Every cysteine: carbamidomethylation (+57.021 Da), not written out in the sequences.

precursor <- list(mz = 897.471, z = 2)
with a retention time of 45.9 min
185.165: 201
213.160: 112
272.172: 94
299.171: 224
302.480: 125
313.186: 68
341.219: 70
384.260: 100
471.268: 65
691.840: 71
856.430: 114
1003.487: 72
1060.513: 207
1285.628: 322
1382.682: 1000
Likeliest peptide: VIAGAPPQGFGGAAEGAAPR
How sure: very likely
Monoisotopic mass: 1792.9220 Da
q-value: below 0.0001
Observed mass: 1792.927 Da
Order taken from the database: V1-I2, A3-G4, P7-Q8, G11-E15, G16-A18, P19-R20
Assignments: 185.165 a2; 213.160 b2; 272.172 y2; 313.186 internal IAGA; 341.219 b4; 471.268 y5; 691.840 y15++; 856.430 y10; 1003.487 y11; 1060.513 y12; 1285.628 y14; 1382.682 y15

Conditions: Organism of origin: Microbacterium sp. Sample details: strain: HG3. Peptides were produced with trypsin as the protease. Acquisition instrument: Q Exactive HF.